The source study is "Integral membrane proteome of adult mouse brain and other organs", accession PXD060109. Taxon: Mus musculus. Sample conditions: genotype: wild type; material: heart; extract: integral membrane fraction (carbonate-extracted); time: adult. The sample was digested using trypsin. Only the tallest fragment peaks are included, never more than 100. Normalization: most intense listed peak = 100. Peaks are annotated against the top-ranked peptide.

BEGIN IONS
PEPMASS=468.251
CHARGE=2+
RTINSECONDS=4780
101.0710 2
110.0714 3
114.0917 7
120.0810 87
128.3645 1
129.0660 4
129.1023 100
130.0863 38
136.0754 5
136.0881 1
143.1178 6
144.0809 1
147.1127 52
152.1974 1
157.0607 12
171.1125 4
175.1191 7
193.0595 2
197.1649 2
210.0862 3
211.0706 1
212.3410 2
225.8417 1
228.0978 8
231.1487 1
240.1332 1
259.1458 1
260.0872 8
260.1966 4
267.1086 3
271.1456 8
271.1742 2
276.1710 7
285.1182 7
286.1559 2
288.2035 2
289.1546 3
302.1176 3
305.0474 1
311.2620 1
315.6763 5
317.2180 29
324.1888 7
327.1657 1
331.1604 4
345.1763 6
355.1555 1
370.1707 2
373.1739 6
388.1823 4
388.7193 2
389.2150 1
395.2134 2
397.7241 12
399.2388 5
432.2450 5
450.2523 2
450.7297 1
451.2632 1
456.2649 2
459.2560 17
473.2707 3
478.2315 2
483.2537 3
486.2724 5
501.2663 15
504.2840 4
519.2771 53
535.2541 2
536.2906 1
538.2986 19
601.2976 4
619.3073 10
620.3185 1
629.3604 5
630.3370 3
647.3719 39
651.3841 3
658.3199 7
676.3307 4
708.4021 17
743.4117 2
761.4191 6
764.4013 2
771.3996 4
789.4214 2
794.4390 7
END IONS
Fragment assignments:
- imm. Q, 101.0710
- a1+, 129.0660
- imm. Y, 136.0754
- b1+, 157.0607
- y1+, 175.1191
- b2-H2O+, 210.0862
- b2-NH3+, 211.0706
- b2+, 228.0978
- b3-H2O+, 267.1086
- y2-NH3+, 271.1742
- b3+, 285.1182
- y2+, 288.2035
- y3+, 451.2632
- y4+, 538.2986
- y5+, 651.3841
- y6+, 708.4021
Leading candidate: (+27.99)-QAGLSYIR (doubtful, 35%)